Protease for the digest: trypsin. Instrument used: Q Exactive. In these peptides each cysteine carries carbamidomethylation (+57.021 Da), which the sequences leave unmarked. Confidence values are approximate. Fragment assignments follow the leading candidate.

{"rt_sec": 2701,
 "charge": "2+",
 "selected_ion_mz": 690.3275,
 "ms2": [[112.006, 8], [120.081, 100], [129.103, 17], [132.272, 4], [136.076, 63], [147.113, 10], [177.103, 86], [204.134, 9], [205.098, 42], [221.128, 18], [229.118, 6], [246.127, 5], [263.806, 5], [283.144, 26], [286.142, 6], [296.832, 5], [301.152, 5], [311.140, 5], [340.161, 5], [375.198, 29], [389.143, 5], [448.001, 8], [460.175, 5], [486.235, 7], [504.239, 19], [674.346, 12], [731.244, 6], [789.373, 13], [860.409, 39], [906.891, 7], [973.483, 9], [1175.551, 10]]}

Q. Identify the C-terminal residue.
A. Residue: lysine (K).

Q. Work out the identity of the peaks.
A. imm(F) 120.081 | y1-H2O 129.103 | y1 147.113 | a2 177.103 | y2 204.134 | b2 205.098 | int. DI 229.118 | int. DGI 286.142 | y3-NH3 301.152 | y4 375.198 | b4-H2O 389.143 | y5-H2O 486.235 | y5 504.239 | y7 674.346 | y8 789.373 | y9 860.409 | y12 1175.551

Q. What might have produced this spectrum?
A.
* GFSDIADGIEGNGK (99%)

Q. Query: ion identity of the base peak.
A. That peak, m/z 120.081, is imm(F): the immonium ion of phenylalanine.

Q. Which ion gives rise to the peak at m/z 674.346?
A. Peak m/z 674.346 -> y7: the last 7 residues (GIEGNGK), charge 1+.

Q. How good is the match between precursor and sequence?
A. Theoretical m/z = 690.3255, thus error = +2.9 ppm.